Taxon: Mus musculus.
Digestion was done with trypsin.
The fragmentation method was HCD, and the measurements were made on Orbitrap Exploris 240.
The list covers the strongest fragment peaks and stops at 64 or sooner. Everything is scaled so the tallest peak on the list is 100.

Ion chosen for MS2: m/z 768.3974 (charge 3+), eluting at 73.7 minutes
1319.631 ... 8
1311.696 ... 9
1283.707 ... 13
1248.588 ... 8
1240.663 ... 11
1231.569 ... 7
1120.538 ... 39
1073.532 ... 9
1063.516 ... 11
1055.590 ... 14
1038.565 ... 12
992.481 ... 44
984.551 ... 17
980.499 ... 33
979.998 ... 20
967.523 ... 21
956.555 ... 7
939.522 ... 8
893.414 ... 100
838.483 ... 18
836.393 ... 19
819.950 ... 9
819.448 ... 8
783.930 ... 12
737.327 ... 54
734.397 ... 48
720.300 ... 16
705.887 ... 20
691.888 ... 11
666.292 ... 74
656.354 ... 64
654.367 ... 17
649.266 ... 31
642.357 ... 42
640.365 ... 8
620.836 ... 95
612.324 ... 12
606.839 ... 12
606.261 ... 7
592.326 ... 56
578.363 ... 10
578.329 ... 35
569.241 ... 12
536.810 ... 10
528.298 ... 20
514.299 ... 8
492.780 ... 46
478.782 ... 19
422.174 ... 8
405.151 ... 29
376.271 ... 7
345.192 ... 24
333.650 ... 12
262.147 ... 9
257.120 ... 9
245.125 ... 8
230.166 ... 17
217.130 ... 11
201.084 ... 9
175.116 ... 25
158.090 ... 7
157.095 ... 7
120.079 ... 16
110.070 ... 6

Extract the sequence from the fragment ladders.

Precursor at m/z 768.3974 and 3+, hence neutral mass 2302.170 Da.

For the y series, read from the C-terminus and start from water plus a proton (19.018):
y1 175.116: +156.098 = R
y2 262.147: +87.031 = S
y3 422.174: +160.027 = C(+57.02)
y4 569.241: +147.067 = F
y5 666.292: +97.051 = P
y6 737.327: +71.035 = A
y7 836.393: +99.066 = V
y8 893.414: +57.021 = G
y9 992.481: +99.067 = V
y10 1063.516: +71.035 = A
y11 1120.538: +57.022 = G
y12 1248.588: +128.050 = Q
y13 1319.631: +71.043 = A
Interval from the last y ion to the full peptide (MH+): 983.55 = an unread stretch

Reading the b ions from the N-terminus, with a proton (1.007) as the start:
b1 345.192: +344.185 = D with the terminal +229.16
b 984.551: +639.359 = an unread stretch
b 1055.590: +71.039 = A
b 1240.663: +185.073 = tentatively A + N, or G + Q, order unknown
b 1311.696: +71.033 = A

The steps fix (tmt)-D[gap 639.359]AQGAVGVAPFC(cam)SR, where a mass stands for residues that they leave open.

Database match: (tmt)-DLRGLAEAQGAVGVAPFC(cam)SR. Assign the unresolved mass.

639.359 Da is LRGLAE, whose residues add up to 639.370.
Its calculated mass is 2302.205 Da, and the precursor gives 2302.170.

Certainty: 0.99
Ions assigned:
imm F	120.079
int(VG)	157.095
y1-NH3	158.090
y1	175.116
int(AE)	201.084
int(PF-CO)	217.130
whole tag	230.166
int(PF)	245.125
int(AQG)	257.120
y2	262.147
y5^2	333.650
b1	345.192
y3-NH3	405.151
y3	422.174
b7^2	492.780
b8^2	528.298
y4	569.241
b9^2	592.326
b10-NH3^2	612.324
b10^2	620.836
y5-NH3	649.266
b4-NH3	654.367
b11^2	656.354
y5	666.292
b12^2	705.887
y6-NH3	720.300
b13^2	734.397
y6	737.327
b14^2	783.930
b15^2	819.448
b15^2 isotope	819.950
y7	836.393
b6-NH3	838.483
y8	893.414
a7	956.555
b7-NH3	967.523
y19^2	979.998
y19^2 isotope	980.499
b7	984.551
y9	992.481
b8-NH3	1038.565
b8	1055.590
y10	1063.516
y11	1120.538
y12-NH3	1231.569
b10	1240.663
y12	1248.588
a11	1283.707
b11	1311.696
y13	1319.631